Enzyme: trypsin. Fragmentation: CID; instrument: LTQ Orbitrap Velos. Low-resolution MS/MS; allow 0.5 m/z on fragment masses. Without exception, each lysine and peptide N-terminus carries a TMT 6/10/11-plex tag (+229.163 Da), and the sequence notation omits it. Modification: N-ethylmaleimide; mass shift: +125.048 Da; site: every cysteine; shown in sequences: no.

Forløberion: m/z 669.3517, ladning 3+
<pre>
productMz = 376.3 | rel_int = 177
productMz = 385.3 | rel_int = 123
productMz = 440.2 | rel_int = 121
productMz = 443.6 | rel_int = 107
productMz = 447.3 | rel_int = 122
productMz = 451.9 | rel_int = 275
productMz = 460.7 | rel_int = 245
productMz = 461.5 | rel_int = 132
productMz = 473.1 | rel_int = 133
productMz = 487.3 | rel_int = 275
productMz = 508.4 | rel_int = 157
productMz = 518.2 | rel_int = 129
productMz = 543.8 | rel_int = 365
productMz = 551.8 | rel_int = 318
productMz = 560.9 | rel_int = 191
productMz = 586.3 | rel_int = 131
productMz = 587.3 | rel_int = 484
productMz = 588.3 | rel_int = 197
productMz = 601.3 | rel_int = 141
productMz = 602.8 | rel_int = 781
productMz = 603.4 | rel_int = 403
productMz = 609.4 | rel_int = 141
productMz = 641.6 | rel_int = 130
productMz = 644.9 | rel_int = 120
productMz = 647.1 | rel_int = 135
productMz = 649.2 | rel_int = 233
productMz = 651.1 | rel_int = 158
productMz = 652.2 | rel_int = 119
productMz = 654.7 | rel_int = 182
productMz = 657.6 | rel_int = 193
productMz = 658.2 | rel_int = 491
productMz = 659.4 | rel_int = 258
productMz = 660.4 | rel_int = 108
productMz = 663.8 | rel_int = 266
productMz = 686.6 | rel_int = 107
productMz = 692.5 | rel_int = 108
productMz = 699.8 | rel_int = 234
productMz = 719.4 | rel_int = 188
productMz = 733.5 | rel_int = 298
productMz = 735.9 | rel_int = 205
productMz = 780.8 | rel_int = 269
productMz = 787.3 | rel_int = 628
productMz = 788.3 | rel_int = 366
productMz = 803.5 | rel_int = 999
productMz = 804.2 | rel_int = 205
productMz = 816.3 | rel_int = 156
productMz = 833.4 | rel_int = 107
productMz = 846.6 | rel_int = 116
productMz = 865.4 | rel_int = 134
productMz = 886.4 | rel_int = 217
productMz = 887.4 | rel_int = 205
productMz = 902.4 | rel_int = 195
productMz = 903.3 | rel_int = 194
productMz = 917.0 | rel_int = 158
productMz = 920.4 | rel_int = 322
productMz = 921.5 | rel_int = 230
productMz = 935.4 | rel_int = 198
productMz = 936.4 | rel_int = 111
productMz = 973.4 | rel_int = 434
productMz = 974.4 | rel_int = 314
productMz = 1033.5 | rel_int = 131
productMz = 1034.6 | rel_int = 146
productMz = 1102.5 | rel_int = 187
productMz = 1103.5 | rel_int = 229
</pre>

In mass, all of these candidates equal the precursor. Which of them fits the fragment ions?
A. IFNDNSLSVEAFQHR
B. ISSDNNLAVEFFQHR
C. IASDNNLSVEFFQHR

IFNDNSLSVEAFQHR, candidate A. The b and y ions that match come to 13 for A, 4 for B and 2 for C.

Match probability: 99%
Assignments: 440.2: y(3) | 443.6: y(7)++ | 487.3: y(8)++ | 543.8: y(9)++ | 551.8: b(8)-H2O++ | 560.9: b(8)++ | 586.3: b(3)-H2O | 587.3: y(4) or y(10)++ | 658.2: y(5) | 659.4: y(5) iso1 | 719.4: b(4) | 787.3: y(6) | 788.3: y(6) iso1 | 816.3: b(5)-NH3 | 833.4: b(5) | 886.4: y(7) | 902.4: b(6)-H2O | 920.4: b(6) | 921.5: b(6) iso1 | 973.4: y(8) | 974.4: y(8) iso1 | 1033.5: b(7)